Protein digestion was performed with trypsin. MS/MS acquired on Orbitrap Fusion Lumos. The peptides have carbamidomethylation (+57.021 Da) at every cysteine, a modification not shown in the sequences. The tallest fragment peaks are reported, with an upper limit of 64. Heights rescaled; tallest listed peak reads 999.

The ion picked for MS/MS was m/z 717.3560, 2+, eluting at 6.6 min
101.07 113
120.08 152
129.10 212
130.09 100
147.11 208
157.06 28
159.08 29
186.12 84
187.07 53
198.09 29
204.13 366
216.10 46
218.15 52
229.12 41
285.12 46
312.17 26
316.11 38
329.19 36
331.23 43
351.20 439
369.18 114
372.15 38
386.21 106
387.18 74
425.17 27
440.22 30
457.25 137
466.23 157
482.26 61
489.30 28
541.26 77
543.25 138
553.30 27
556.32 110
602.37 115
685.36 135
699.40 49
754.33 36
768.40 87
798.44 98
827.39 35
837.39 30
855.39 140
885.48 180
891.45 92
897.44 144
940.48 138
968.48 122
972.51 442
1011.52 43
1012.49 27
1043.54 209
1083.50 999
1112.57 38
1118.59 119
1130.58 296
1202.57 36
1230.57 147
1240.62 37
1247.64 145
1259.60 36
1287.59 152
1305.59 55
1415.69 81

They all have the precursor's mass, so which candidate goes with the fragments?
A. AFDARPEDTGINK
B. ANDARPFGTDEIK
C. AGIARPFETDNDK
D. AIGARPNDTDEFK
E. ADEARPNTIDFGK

Best fit: E

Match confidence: 0.99
Explained peaks:
- imm(F), 120.08
- y1-H2O, 129.10
- y1-NH3, 130.09
- y1, 147.11
- a2, 159.08
- y2-H2O, 186.12
- b2, 187.07
- int NT-H2O, 198.09
- y2, 204.13
- int NT, 216.10
- int ID, 229.12
- b3, 316.11
- y3, 351.20
- y4, 466.23
- int PNTID, 541.26
- b5, 543.25
- b8-H2O, 837.39
- b8, 855.39
- y8, 891.45
- a9, 940.48
- b9, 968.48
- b10, 1083.50
- y10, 1118.59
- a11, 1202.57
- b11, 1230.57
- y11, 1247.64
- a12, 1259.60
- b12, 1287.59
Probably co-isolated: SSQSASSLEVAGPGR, 2+, precursor 716.86. Ions: y4 386.21, y5 457.25, y6 556.32, y7 685.36, y8 798.44, y9 885.48, y10 972.51, y11 1043.54, y12 1130.58